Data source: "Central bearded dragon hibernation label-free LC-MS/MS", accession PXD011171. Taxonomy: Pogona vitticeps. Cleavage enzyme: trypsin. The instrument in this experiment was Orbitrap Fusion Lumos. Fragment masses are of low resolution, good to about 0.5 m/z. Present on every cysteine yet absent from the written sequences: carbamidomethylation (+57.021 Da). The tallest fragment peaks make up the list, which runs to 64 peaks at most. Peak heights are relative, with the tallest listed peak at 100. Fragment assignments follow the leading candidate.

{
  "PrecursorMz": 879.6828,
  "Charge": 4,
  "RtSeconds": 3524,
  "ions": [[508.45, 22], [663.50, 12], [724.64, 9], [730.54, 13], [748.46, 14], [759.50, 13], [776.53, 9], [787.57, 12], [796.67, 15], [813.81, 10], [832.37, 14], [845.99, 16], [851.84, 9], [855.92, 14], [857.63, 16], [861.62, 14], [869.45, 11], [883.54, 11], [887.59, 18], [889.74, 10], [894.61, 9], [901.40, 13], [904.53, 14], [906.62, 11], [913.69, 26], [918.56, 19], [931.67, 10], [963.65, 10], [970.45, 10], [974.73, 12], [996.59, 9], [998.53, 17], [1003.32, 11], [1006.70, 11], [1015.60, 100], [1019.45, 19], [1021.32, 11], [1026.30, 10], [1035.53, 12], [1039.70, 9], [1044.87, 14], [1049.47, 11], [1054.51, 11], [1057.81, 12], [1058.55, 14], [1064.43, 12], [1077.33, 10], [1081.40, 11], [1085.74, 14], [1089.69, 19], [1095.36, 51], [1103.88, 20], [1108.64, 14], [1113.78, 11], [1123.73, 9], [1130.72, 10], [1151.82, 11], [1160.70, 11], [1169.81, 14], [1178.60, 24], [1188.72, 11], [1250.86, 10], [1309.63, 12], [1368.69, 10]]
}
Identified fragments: 759.50 = y7, 869.45 = y15²⁺, 906.62 = y8, 998.53 = y17²⁺, 1035.53 = y9, 1095.36 = y29-H2O³⁺
Leading candidate: LVPRHELSSPVTSDEEYLSPLEEFPDSSTPR with an M+2 precursor [90%]
Mods: none
Elemental formula: C154H237N39O55
Monoisotopic mass: 3512.6947 Da
Matched intensity: 12%
Bonds covered: 5 of 30
Protein match: Striated muscle preferentially expressed protein kinase isoform X1 (SPEG, A0A6J0TNS4)
Location: 873-903
Species: Pogona vitticeps